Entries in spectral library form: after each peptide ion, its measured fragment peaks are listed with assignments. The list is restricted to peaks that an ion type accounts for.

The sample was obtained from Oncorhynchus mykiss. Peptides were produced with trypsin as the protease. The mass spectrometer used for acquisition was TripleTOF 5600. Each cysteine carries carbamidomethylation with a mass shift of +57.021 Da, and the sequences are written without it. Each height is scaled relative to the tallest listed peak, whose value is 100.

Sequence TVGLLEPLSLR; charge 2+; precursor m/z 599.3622
201.124 18 b2
258.146 14 b3
284.199 6 internal GLL
353.217 5 b4-H2O
371.224 6 b4
484.308 5 b5
585.372 64 y5
714.420 23 y6
827.491 39 y7
997.607 100 y9
Conf.: 0.99

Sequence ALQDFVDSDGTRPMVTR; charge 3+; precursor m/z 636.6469
201.122 7 internal VT
242.150 11 internal LQ
313.184 9 b3
603.328 22 y5
740.863 55 y13^2
789.377 17 b7
917.501 42 y8
1015.513 9 y9-NH3
1102.544 11 y10-NH3
1119.559 37 y10
1217.557 11 y11-NH3
1234.589 78 y11
1333.649 60 y12
1595.752 100 y14
1705.807 27 y15-H2O
1706.778 33 y15-NH3
1723.819 63 y15
Conf.: 0.99

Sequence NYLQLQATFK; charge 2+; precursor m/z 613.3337
242.149 23 internal LQ
250.118 94 a2
391.202 42 b3
441.248 18 internal QLQA
448.247 14 y4-H2O
466.262 24 y4
594.323 58 y5
604.346 14 a5
632.341 14 b5
707.402 84 y6
818.428 23 y7-NH3
835.455 69 y7
948.564 100 y8
Conf.: 0.99

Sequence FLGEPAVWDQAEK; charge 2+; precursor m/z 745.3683
233.166 74 a2
261.159 38 b2
300.155 13 internal LGE
318.185 28 b3
447.220 14 b4
458.221 14 y4-NH3
590.276 20 y5
776.356 26 y6
875.424 24 y7
946.476 12 y8
1043.513 100 y9
1172.574 7 y10
1229.598 25 y11
Conf.: 0.99